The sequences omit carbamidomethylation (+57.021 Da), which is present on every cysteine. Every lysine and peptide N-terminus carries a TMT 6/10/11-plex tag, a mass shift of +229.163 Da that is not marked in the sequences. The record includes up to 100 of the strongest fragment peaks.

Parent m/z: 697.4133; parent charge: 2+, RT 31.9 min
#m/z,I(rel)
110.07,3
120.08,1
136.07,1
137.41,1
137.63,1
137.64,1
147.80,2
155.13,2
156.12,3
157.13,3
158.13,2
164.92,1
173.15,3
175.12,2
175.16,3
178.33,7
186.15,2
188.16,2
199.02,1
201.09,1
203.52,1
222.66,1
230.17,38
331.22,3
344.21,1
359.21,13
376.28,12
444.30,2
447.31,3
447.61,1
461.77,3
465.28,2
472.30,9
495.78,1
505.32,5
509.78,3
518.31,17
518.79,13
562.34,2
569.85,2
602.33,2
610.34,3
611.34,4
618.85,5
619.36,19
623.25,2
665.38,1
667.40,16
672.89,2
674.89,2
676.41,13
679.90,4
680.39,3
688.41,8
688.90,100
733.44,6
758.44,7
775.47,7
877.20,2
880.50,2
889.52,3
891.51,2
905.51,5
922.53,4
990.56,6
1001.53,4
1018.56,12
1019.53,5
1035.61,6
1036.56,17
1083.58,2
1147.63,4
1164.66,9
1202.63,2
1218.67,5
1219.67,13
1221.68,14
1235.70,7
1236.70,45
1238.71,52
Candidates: {"EIFRNEK": 0.99}
Modifications: only the fixed ones
Molecular formula: C57[13C]8H106N14[15N]2O17
Calculated monoisotopic mass: 1392.8131 Da
Mass error: -0.8 ppm
Share of listed intensity explained: 48%
Bonds covered: 6 of 6
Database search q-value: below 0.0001
Taxon: Homo sapiens
Neutral mass: 1392.812 Da
Order taken from the database: none
Fragment annotation:
688.90 precursor-NH3++
230.17 tag ion
619.36 b3
518.31 y6++
359.21 b1
376.28 y1
1018.56 b6
472.30 b2
688.41 precursor-H2O++
775.47 b4
758.44 b4-NH3
1035.61 y6
990.56 a6
905.51 y5-NH3
505.32 y2
1001.53 b6-NH3
922.53 y5
331.22 a1
509.78 b6++
889.52 b5
461.77 y5++
602.33 y3-NH3
444.30 a2
120.08 immonium F

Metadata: Species: Homo sapiens. Conditions of this sample: material: cultured cells. Proteins were digested with trypsin. Instrument used: Orbitrap Fusion Lumos. Fragmentation used: HCD.